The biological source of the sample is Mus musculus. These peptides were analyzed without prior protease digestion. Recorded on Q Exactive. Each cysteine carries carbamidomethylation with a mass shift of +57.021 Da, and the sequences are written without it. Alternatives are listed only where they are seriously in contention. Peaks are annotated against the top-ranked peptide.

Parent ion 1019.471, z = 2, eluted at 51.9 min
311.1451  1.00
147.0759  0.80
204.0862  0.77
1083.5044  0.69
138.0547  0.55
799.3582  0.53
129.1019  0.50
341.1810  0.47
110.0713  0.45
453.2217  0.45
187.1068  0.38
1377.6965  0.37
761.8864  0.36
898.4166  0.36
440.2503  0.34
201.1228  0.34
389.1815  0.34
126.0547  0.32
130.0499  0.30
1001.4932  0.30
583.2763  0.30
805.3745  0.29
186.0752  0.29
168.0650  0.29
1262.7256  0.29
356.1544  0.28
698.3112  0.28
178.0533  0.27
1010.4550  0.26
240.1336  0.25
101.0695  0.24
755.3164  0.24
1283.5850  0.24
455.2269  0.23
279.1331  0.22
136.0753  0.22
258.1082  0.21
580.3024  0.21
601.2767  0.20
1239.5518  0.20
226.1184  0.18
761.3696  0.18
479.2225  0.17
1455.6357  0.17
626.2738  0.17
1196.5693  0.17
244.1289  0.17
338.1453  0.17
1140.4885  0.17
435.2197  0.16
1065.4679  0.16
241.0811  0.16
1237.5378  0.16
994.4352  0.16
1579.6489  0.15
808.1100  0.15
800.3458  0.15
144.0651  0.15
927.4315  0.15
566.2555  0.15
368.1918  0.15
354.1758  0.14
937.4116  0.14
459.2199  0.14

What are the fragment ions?
y3 (356.15) | y4 (455.23) | y5 (583.28) | y6 (698.31) | y7 (799.36) | y8 (898.42) | y10 (1083.50) | y11 (1196.57) | b2 (240.13) | b3 (368.19) | b5 (626.27) | b6 (755.32) | b10 (1140.49) | b13 (1455.64) | y3-H2O (338.15) | y5-NH3 (566.26) | b4-H2O (479.22) | b8-H2O (937.41) | b9-H2O (994.44) | p-H2O++ (1010.46) | Q immonium (101.07) | H immonium (110.07)

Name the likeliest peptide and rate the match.
  [Gln->pyro-Glu]-QKQEEESLGQVTDQVEAH, 0.99